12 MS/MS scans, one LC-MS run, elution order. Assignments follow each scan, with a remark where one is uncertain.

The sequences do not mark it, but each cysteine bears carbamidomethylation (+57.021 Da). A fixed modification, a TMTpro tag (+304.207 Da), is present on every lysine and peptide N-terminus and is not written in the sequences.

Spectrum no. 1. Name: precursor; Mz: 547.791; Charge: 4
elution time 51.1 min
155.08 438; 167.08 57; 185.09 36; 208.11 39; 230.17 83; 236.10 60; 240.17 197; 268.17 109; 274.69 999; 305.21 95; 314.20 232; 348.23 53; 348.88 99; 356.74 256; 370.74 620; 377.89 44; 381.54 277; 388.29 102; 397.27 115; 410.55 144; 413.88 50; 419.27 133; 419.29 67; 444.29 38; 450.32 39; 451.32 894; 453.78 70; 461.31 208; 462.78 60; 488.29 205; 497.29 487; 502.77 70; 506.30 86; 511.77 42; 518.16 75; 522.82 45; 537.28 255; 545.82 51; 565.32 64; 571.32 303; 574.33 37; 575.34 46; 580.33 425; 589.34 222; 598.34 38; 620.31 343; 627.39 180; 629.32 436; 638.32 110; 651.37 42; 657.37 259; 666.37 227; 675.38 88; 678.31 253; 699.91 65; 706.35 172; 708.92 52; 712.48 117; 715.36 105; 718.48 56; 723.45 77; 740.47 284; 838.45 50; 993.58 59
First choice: RPS(+79.97)LPSSPS(+79.97)PGLPK, probability 80%; alternatively RPS(+79.97)LPSS(+79.97)PSPGLPK, probability 15%
The site of the modification is ambiguous.
Identified fragments for the first candidate: int(PGL) at 268.17 | y2^2 at 274.69 | cleaved tag at 305.21 | b3-H3PO4^2 at 314.20 | b4-H3PO4^2 at 370.74 | b5-H3PO4^2 at 419.27 | y1 at 451.32 | b1 at 461.31 | b6-H3PO4^2 at 462.78 | b6-H2O^2 at 502.77 | b7-H3PO4^2 at 506.30 | b6^2 at 511.77 | b3-H3PO4 at 627.39 | b9-H3PO4^2 at 638.32 | b9-H2O^2 at 678.31 | b11-H3PO4^2 at 715.36 | y4 at 718.48 | b4-H3PO4 at 740.47 | b4 at 838.45

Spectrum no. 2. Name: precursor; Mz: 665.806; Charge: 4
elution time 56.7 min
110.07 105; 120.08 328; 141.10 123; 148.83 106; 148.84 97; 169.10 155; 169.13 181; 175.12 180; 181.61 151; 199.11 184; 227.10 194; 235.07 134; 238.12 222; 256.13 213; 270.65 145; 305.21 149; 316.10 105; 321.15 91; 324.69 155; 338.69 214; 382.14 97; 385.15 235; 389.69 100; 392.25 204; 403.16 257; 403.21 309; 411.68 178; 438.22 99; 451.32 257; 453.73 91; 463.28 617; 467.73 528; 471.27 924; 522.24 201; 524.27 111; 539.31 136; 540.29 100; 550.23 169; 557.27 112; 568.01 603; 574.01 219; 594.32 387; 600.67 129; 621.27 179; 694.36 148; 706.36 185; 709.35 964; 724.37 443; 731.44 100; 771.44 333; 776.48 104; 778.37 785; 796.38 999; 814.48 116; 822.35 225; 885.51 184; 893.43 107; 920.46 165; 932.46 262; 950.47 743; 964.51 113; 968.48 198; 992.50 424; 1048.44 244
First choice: SAMDSPVPASM(+15.99)FAPEPSS(+79.97)PGAAR, probability 99%
Calculated monoisotopic mass: 2659.1984 Da
Explained intensity: 62%
Cleavages seen: 11 of 22
Identified fragments: F immonium at 120.08 | int(PA-CO) at 141.10 | int(PA) at 169.10 | y1 at 175.12 | int(PE-CO) at 199.11 | int(PE) at 227.10 | int(SM(+15.99)) at 235.07 | int(PAS-H2O) at 238.12 | int(PAS) at 256.13 | y6-H3PO4^2 at 270.65 | cleaved tag at 305.21 | int(SM(+15.99)F) at 382.14 | b1 at 392.25 | y8-NH3^2 at 403.16 | y8^2 at 411.68 | b2 at 463.28 | y5 at 471.27 | y6-H3PO4 at 540.29 | int(PASM(+15.99)F) at 550.23 | b3 at 594.32 | int(PASM(+15.99)FA) at 621.27 | b4 at 709.35 | y8-H3PO4 at 724.37 | b5-H2O at 778.37 | b5 at 796.38 | y8 at 822.35 | b6 at 893.43 | y10-H3PO4 at 950.47 | a7 at 964.51 | b7 at 992.50 | y10 at 1048.44

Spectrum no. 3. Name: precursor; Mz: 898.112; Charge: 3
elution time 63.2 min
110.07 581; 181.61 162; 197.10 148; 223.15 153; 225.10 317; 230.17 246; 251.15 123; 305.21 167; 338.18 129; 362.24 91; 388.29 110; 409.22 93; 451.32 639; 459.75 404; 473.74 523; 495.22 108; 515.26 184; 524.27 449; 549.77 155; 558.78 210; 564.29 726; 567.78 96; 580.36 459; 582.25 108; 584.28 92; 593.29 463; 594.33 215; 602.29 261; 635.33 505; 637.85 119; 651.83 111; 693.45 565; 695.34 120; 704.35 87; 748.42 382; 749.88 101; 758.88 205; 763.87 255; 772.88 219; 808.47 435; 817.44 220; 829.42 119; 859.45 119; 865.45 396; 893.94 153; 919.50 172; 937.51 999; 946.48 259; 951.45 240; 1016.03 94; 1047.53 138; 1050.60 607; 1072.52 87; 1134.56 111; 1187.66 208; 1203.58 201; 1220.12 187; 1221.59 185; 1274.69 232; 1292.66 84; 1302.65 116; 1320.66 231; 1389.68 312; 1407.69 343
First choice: GSDALS(+79.97)ETSSVSHIEDLEK, probability 98%
Calculated monoisotopic mass: 2691.3137 Da
Explained intensity: 67%
Cleavages seen: 12 of 18
Identified fragments: H immonium at 110.07 | int(SH-CO) at 197.10 | int(HI-CO) at 223.15 | int(SH) at 225.10 | int(HI) at 251.15 | cleaved tag at 305.21 | int(SHI) at 338.18 | b1 at 362.24 | y1 at 451.32 | int(HIED) at 495.22 | b3 at 564.29 | y2 at 580.36 | y7^2 at 594.33 | b4 at 635.33 | y8^2 at 637.85 | y3 at 693.45 | b5 at 748.42 | b13-H3PO4^2 at 772.88 | y4 at 808.47 | b6-H3PO4 at 817.44 | b14-H3PO4^2 at 829.42 | precursor-H3PO4^3 at 865.45 | b15-H3PO4^2 at 893.94 | y5-H2O at 919.50 | y5 at 937.51 | b7-H3PO4 at 946.48 | b16-H3PO4^2 at 951.45 | y16-H3PO4^2 at 1016.03 | b8-H3PO4 at 1047.53 | y6 at 1050.60 | b18-H3PO4^2 at 1072.52 | b9-H3PO4 at 1134.56 | y7 at 1187.66 | b10-H3PO4 at 1221.59 | y8 at 1274.69 | b11-H3PO4 at 1320.66 | b12-H3PO4 at 1407.69

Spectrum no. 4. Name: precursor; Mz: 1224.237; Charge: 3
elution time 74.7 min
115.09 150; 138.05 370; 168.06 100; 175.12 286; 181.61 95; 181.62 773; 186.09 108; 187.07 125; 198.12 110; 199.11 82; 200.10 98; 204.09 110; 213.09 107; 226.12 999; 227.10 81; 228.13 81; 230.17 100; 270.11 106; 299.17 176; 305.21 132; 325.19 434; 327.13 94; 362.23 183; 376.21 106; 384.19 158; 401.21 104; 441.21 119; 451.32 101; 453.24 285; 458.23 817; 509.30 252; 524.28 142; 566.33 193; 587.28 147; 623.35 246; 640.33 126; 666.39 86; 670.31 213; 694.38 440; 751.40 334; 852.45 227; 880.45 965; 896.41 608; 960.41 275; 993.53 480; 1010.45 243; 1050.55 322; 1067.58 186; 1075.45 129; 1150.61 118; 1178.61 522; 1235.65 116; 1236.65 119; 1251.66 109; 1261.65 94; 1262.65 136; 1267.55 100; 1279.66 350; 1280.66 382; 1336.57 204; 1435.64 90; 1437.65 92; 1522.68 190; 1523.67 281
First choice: GFGGAGELGQTPQVQAALSVS(+79.97)QENPEM(+15.99)EGPER, probability 55%; alternatively GFGGAGELGQTPQVQAALS(+79.97)VSQENPEM(+15.99)EGPER, probability 45%
The site of the modification is ambiguous.
Identified fragments for the first candidate: y1 at 175.12 | int(GQ) at 186.09 | int(GE) at 187.07 | int(PQ-CO) at 198.12 | int(TP) at 199.11 | int(QA) at 200.10 | int(PQ) at 226.12 | int(PE) at 227.10 | int(QV) at 228.13 | int(LGQ) at 299.17 | cleaved tag at 305.21 | int(PQV) at 325.19 | b1 at 362.23 | y3-NH3 at 384.19 | y3 at 401.21 | y4-NH3 at 441.21 | int(PQVQ) at 453.24 | y4 at 458.23 | b2 at 509.30 | int(PQVQA) at 524.28 | b3 at 566.33 | y5 at 587.28 | b4 at 623.35 | a5 at 666.39 | y6-CH4SO at 670.31 | b5 at 694.38 | b6 at 751.40 | a7 at 852.45 | b7 at 880.45 | y8-CH4SO at 896.41 | y8 at 960.41 | b8 at 993.53 | y9-CH4SO at 1010.45 | b9 at 1050.55 | y19-NH3^2 at 1075.45 | a10 at 1150.61 | b10 at 1178.61 | a11 at 1251.66 | b11-H2O at 1261.65 | b11-H2O M+1 at 1262.65 | y11-CH4SO at 1267.55 | b11 at 1279.66 | b11 M+1 at 1280.66

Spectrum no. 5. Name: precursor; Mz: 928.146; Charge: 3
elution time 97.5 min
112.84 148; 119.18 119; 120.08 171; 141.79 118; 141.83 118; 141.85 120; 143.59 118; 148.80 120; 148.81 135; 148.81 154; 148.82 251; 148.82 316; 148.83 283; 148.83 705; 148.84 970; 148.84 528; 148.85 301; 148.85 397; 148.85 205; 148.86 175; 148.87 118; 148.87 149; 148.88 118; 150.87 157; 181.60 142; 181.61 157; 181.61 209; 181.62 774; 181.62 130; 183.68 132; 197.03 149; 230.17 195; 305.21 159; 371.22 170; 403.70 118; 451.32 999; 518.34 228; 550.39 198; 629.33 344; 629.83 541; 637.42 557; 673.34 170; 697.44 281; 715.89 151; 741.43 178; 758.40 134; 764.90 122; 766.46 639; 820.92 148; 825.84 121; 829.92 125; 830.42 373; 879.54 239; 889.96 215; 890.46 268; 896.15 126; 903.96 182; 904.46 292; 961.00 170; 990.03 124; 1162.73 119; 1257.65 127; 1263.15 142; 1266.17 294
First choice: GRPGS(+79.97)GTSGVDSLSNFIESVK, probability 70%; alternatively GRPGSGTS(+79.97)GVDSLSNFIESVK, probability 15%
The site of the modification is ambiguous.
Identified fragments for the first candidate: F immonium at 120.08 | cleaved tag at 305.21 | b5-H3PO4^2 at 371.22 | y1 at 451.32 | b2 at 518.34 | y2 at 550.39 | b11-H3PO4^2 at 629.33 | y3 at 637.42 | b5-H3PO4 at 741.43 | y4 at 766.46 | b15-H3PO4^2 at 829.92 | y5 at 879.54 | b11-H3PO4 at 1257.65

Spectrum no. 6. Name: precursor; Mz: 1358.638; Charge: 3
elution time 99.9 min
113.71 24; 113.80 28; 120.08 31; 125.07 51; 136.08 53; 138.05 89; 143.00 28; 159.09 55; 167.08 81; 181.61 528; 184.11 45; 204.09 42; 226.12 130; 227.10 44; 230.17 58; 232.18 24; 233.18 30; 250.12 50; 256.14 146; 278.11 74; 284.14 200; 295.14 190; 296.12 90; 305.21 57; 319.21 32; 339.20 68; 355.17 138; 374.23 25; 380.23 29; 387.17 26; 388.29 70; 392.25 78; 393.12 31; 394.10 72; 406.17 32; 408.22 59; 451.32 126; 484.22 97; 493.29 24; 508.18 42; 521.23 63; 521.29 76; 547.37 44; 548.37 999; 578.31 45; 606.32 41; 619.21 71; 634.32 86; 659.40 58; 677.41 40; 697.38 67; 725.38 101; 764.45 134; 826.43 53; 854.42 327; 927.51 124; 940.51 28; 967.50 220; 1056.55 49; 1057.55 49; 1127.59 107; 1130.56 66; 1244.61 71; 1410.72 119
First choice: SEGFELYNNSTQNGSPES(+79.97)PQLPWAEYSEPK, probability 40%; alternatively SEGFELYNNSTQNGS(+79.97)PESPQLPWAEYSEPK, probability 40%; alternatively SEGFELYNNS(+79.97)TQNGSPESPQLPWAEYSEPK, probability 10%
The site of the modification is ambiguous.
Identified fragments for the first candidate: F immonium at 120.08 | Y immonium at 136.08 | W immonium at 159.09 | int(PQ) at 226.12 | int(PE) at 227.10 | int(YN-CO) at 250.12 | int(PW-CO) at 256.14 | int(YN) at 278.11 | int(PW) at 284.14 | cleaved tag at 305.21 | int(PQL) at 339.20 | int(PWA) at 355.17 | int(WAE) at 387.17 | b1 at 392.25 | int(S(+79.97)PQ) at 393.12 | int(PES(+79.97)) at 394.10 | y1 at 451.32 | int(PWAE) at 484.22 | a2 at 493.29 | b2 at 521.29 | y2 at 548.37 | b3 at 578.31 | int(PES(+79.97)PQ) at 619.21 | y3-H2O at 659.40 | y3 at 677.41 | a4 at 697.38 | b4 at 725.38 | y4 at 764.45 | y11^2 at 826.43 | b5 at 854.42 | y5 at 927.51 | b6 at 967.50 | y6 at 1056.55 | y6 M+1 at 1057.55 | y7 at 1127.59 | b7 at 1130.56 | b8 at 1244.61 | y9 at 1410.72

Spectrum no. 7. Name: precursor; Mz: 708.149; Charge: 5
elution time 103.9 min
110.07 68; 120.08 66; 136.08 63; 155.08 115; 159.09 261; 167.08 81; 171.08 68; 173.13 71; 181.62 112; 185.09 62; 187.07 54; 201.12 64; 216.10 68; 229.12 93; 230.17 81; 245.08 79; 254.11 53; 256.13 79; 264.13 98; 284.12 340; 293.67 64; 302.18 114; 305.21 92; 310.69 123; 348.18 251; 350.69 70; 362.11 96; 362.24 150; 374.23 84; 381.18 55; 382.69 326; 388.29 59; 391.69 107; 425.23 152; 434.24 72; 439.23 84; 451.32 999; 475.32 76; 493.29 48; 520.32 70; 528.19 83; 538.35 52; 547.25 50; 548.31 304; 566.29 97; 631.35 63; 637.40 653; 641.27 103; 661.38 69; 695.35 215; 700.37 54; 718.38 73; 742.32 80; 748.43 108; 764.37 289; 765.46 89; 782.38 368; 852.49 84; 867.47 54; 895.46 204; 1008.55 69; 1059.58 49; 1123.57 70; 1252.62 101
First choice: GWM(+15.99)SILDEPGEPPS(+79.97)PSLTTTSTSQWK, probability 45%; alternatively GWM(+15.99)SILDEPGEPPSPS(+79.97)LTTTSTSQWK, probability 10%; alternatively GWM(+15.99)SILDEPGEPPSPSLTTTS(+79.97)TSQWK, probability 10%; alternatively GWM(+15.99)SILDEPGEPPSPSLT(+79.97)TTSTSQWK, probability 5%
The site of the modification is ambiguous.
Identified fragments for the first candidate: int(PG) at 155.08 | W immonium at 159.09 | int(PS-H2O) at 167.08 | int(SI-CO) at 173.13 | int(PS) at 185.09 | int(GE) at 187.07 | int(SI) at 201.12 | int(SQ) at 216.10 | int(LD) at 229.12 | int(DE) at 245.08 | int(EPG) at 284.12 | cleaved tag at 305.21 | y2-NH3^2 at 310.69 | int(PPS(+79.97)) at 362.11 | b1 at 362.24 | int(PGEP) at 381.18 | y1 at 451.32 | a2 at 520.32 | b2 at 548.31 | b3-CH4SO at 631.35 | y2 at 637.40 | b3 at 695.35 | b4-CH4SO at 718.38 | y3-NH3 at 748.43 | b4-H2O at 764.37 | y3 at 765.46 | b4 at 782.38 | y4 at 852.49 | a5 at 867.47 | b5 at 895.46 | b6 at 1008.55 | b7-CH4SO at 1059.58 | b7 at 1123.57 | b8 at 1252.62

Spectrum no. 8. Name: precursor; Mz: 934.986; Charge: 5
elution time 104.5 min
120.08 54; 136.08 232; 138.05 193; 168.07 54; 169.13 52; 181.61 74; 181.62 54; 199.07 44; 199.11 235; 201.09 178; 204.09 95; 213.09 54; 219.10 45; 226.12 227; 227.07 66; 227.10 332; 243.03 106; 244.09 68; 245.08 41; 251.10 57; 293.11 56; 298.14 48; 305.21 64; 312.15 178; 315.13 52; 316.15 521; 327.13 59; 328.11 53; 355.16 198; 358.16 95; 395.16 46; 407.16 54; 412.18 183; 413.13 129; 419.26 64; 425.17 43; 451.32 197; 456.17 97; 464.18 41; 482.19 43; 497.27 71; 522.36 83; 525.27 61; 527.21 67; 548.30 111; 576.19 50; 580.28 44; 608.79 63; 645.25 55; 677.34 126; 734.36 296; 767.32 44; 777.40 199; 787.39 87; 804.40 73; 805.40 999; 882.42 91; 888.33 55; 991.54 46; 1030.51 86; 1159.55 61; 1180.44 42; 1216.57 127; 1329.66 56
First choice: NEEGAPQEGILEDMPVDPDNEAYEMPS(+79.97)EEGYQDYEPEA, probability 40%; alternatively NEEGAPQEGILEDMPVDPDNEAYEMPSEEGYQDY(+79.97)EPEA, probability 15%; alternatively NEEGAPQEGILEDMPVDPDNEAYEMPSEEGY(+79.97)QDYEPEA, probability 15%; alternatively NEEGAPQEGILEDMPVDPDNEAY(+79.97)EMPSEEGYQDYEPEA, probability 15%
The site of the modification is ambiguous.
Identified fragments for the first candidate: Y immonium at 136.08 | int(EP-CO) at 199.11 | y2-H2O at 201.09 | int(DP) at 213.09 | y2 at 219.10 | int(PQ) at 226.12 | int(ED-H2O) at 227.07 | int(EP) at 227.10 | int(NE) at 244.09 | int(ED) at 245.08 | int(YE) at 293.11 | y3-H2O at 298.14 | cleaved tag at 305.21 | int(PVD) at 312.15 | int(QEG) at 315.13 | y3 at 316.15 | int(PDN) at 327.13 | int(DPD) at 328.11 | int(PQE) at 355.16 | int(LED) at 358.16 | int(YQD) at 407.16 | int(PQEG) at 412.18 | b1 at 419.26 | int(PDNE) at 456.17 | int(GYQD) at 464.18 | int(PQEGI) at 525.27 | int(PDNEA) at 527.21 | b2 at 548.30 | b3 at 677.34 | b4 at 734.36 | a5 at 777.40 | b5-H2O at 787.39 | b5 at 805.40 | b7 at 1030.51 | b8 at 1159.55 | b9 at 1216.57 | b10 at 1329.66

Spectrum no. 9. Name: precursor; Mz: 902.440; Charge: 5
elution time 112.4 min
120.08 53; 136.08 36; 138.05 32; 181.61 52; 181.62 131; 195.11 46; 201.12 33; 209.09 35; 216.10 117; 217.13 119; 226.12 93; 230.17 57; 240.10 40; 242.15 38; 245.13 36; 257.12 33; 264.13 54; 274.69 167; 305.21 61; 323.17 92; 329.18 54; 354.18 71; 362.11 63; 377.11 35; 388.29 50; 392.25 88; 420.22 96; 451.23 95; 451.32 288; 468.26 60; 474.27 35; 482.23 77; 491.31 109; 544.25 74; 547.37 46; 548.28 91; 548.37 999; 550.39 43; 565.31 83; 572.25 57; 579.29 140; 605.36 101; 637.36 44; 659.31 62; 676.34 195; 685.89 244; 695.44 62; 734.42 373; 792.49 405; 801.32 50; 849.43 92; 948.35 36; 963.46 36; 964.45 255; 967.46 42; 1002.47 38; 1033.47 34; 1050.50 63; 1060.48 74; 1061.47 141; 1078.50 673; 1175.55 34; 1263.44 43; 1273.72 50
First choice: SVNEDDNPPS(+79.97)PIGGDM(+15.99)MDSLISQLQPPPQQQPFPK, probability 40%; alternatively SVNEDDNPPS(+79.97)PIGGDMM(+15.99)DSLISQLQPPPQQQPFPK, probability 35%; alternatively SVNEDDNPPSPIGGDM(+15.99)MDS(+79.97)LISQLQPPPQQQPFPK, probability 5%; alternatively SVNEDDNPPSPIGGDM(+15.99)MDSLIS(+79.97)QLQPPPQQQPFPK, probability 5%
The site of the modification is ambiguous.
Identified fragments for the first candidate: F immonium at 120.08 | int(PP) at 195.11 | int(SL) at 201.12 | int(SQ) at 216.10 | int(PF-CO) at 217.13 | int(QP) at 226.12 | int(QL) at 242.15 | int(PF) at 245.13 | int(QQ) at 257.12 | y2^2 at 274.69 | cleaved tag at 305.21 | int(QPP) at 323.17 | int(ISQ) at 329.18 | int(PQQ) at 354.18 | int(PPS(+79.97)) at 362.11 | int(GGDM(+15.99)) at 377.11 | b1 at 392.25 | int(QPPP) at 420.22 | int(PPQQ) at 451.23 | y1 at 451.32 | int(PQQQ) at 482.23 | b2 at 491.31 | int(PPPQQ) at 548.28 | y2 at 548.37 | int(PPS(+79.97)PI) at 572.25 | int(PPQQQ) at 579.29 | b3 at 605.36 | y8^2 at 637.36 | int(PPPQQQ) at 676.34 | y9^2 at 685.89 | y3 at 695.44 | y10^2 at 734.42 | y4 at 792.49 | b5 at 849.43 | b6 at 964.45 | a7 at 1050.50 | b7-H2O at 1060.48 | b7-NH3 at 1061.47 | b7 at 1078.50 | b8 at 1175.55 | y8 at 1273.72

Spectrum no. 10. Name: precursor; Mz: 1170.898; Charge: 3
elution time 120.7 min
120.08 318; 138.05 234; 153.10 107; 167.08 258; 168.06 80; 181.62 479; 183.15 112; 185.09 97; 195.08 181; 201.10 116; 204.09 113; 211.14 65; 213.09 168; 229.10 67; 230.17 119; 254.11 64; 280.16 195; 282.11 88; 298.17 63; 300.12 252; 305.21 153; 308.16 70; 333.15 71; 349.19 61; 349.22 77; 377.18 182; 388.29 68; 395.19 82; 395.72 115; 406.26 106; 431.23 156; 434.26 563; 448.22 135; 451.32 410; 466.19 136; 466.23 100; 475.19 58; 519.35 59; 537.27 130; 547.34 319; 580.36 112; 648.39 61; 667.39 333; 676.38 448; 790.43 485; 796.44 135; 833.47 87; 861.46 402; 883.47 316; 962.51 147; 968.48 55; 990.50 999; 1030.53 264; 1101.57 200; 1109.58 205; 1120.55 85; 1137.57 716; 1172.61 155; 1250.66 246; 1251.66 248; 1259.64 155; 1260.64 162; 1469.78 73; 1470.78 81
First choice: ELENAEFIPMPDS(+79.97)PSPLSAAFSESEK, probability 55%; alternatively ELENAEFIPMPDSPS(+79.97)PLSAAFSESEK, probability 45%
The site of the modification is ambiguous.
Identified fragments for the first candidate: F immonium at 120.08 | int(PS-H2O) at 167.08 | int(IP-CO) at 183.15 | int(PS) at 185.09 | int(PM-CO) at 201.10 | int(IP) at 211.14 | int(PD) at 213.09 | int(PM) at 229.10 | int(SPL-H2O) at 280.16 | int(SPL) at 298.17 | cleaved tag at 305.21 | int(SAAF) at 377.18 | a1 at 406.26 | b1 at 434.26 | y1 at 451.32 | a2 at 519.35 | b2 at 547.34 | y2 at 580.36 | a3 at 648.39 | y3 at 667.39 | b3 at 676.38 | b4 at 790.43 | y4 at 796.44 | a5 at 833.47 | b5 at 861.46 | y5 at 883.47 | a6 at 962.51 | b6 at 990.50 | y6 at 1030.53 | y7 at 1101.57 | a7 at 1109.58 | b7-NH3 at 1120.55 | b7 at 1137.57 | y8 at 1172.61 | b8 at 1250.66 | b8 M+1 at 1251.66 | y9 at 1259.64 | y9 M+1 at 1260.64 | y11 at 1469.78 | y11 M+1 at 1470.78

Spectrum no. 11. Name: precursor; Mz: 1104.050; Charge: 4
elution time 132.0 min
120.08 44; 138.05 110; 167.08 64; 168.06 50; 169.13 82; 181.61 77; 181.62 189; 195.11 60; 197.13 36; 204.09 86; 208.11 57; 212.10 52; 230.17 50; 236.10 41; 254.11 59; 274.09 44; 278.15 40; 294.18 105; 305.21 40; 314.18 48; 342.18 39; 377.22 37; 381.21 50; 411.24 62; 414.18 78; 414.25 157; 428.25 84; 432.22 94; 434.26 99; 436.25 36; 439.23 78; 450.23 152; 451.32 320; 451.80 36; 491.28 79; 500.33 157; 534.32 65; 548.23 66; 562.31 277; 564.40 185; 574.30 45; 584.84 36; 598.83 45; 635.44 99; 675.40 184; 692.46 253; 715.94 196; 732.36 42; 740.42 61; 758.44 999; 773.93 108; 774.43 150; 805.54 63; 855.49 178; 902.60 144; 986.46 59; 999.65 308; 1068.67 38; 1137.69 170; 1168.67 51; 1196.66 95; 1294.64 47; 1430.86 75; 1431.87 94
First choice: EGALT(+79.97)PPPFPSSFELAQENGPGMQPPVSS(+79.97)PPLGALK, probability 80%; alternatively EGALT(+79.97)PPPFPSSFELAQENGPGMQPPVS(+79.97)SPPLGALK, probability 10%
The site of the modification is ambiguous.
Identified fragments for the first candidate: F immonium at 120.08 | int(PV-CO) at 169.13 | int(PP) at 195.11 | int(PV) at 197.13 | int(GPG) at 212.10 | int(PPV) at 294.18 | cleaved tag at 305.21 | int(PPF) at 342.18 | int(PPVS) at 381.21 | int(PGMQ) at 414.18 | b1 at 434.26 | int(PPLGA) at 436.25 | int(PPPF) at 439.23 | y1 at 451.32 | y6^2 at 451.80 | b2 at 491.28 | y7^2 at 500.33 | a3 at 534.32 | int(PSSFE) at 548.23 | b3 at 562.31 | y2 at 564.40 | y3 at 635.44 | b4 at 675.40 | y4 at 692.46 | b5-H3PO4 at 758.44 | y12^2 at 773.93 | y12^2 M+1 at 774.43 | y5 at 805.54 | b6-H3PO4 at 855.49 | y6 at 902.60 | y7 at 999.65 | y8-H3PO4 at 1068.67 | b9-H3PO4 at 1196.66 | b9 at 1294.64

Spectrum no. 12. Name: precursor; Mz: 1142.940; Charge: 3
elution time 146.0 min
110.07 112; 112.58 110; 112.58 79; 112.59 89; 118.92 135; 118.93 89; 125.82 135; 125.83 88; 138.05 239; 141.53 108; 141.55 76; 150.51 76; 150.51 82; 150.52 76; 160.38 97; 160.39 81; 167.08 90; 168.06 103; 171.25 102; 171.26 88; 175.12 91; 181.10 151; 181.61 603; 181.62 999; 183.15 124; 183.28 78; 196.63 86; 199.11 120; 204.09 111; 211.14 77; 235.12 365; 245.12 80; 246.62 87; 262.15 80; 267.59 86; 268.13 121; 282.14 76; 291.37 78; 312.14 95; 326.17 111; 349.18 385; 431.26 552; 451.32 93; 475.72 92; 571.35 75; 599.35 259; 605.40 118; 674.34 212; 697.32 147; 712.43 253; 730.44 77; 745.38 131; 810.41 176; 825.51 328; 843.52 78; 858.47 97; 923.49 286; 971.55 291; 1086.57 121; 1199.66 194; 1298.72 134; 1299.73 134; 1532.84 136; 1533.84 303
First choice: GS(+79.97)PALLPSTPTMPLFPHVLDLLAPLDSSR, probability 99%
Calculated monoisotopic mass: 3425.7995 Da
Explained intensity: 42%
Cleavages seen: 14 of 28
Identified fragments: H immonium at 110.07 | y1 at 175.12 | y2-NH3 at 245.12 | y2 at 262.15 | int(PLD) at 326.17 | y3 at 349.18 | b2-H3PO4 at 431.26 | b4-H3PO4 at 599.35 | y6 at 674.34 | b4 at 697.32 | b5-H3PO4 at 712.43 | y7 at 745.38 | b5 at 810.41 | b6-H3PO4 at 825.51 | y8 at 858.47 | b6 at 923.49 | y9 at 971.55 | y10 at 1086.57 | y11 at 1199.66 | y12 at 1298.72 | y12 M+1 at 1299.73 | y14 at 1532.84

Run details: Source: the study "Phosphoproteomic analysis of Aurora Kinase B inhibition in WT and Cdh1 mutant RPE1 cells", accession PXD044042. This one is from Homo sapiens. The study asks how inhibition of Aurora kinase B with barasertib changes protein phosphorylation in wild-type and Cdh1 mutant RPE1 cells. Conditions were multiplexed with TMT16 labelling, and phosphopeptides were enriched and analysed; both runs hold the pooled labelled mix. Urea lysis, reduction/alkylation, LysC/trypsin digestion, TMT16 labelling, pooling, Fe-NTA phosphopeptide enrichment, StageTip desalting; hrMS2 on Orbitrap Eclipse (flow-through fractionated by basic reverse phase for RTS-SPS-MS3). Sample conditions: strain: RPE1; material: cells; tmt mix: wild type and Cdh1 mutant, barasertib and untreated. Digestion was done with trypsin. The instrument was Orbitrap Eclipse, and the fragmentation method was HCD.